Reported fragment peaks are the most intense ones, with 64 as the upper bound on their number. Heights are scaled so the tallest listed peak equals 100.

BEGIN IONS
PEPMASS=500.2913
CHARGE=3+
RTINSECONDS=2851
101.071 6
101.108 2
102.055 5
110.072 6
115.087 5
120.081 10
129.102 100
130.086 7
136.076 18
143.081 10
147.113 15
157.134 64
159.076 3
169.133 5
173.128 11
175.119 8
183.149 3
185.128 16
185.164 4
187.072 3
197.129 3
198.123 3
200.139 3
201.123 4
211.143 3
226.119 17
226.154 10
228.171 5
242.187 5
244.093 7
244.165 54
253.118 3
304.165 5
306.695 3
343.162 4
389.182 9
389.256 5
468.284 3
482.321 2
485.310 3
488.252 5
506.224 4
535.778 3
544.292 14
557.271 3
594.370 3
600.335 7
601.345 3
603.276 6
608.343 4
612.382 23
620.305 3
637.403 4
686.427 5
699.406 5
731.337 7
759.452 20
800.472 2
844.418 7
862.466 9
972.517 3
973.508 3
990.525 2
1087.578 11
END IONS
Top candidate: ALVKPQYVDQIPK
ID confidence: 0.99
Competing matches: -
Mods: none | Monoisotopic mass: 1497.8555 Da | Mass error: -2.3 ppm | Cleavages seen: 10 of 12 | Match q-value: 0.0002 | Organism: Drosophila melanogaster | Observed mass: 1497.852 Da | Order taken from the database: A1-L2, Q10-I11
Annotated peaks:
mz,ion
147.113,y1
244.165,y2
485.310,y4
600.335,y5
699.406,y6
862.466,y7
990.525,y8
1087.578,y9
544.292,y9++
608.343,y10++
185.128,b2
637.403,b6
800.472,b7
129.102,y1-H2O
130.086,y1-NH3
226.154,y2-H2O
468.284,y4-NH3
972.517,y8-H2O
535.778,y9-NH3++
157.134,a2
183.149,internal IP-CO
198.123,internal PQ-CO
211.143,internal IP
226.119,internal PQ
228.171,internal VK
244.093,internal DQ
343.162,internal VDQ
389.182,internal PQY
488.252,internal PQYV
506.224,internal QYVD
603.276,internal PQYVD
731.337,internal PQYVDQ
101.071,immonium Q
101.108,immonium K
136.076,immonium Y

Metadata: The sample was obtained from Drosophila melanogaster. Protein cleavage by trypsin. MS instrument: Q Exactive | fragmentation: HCD.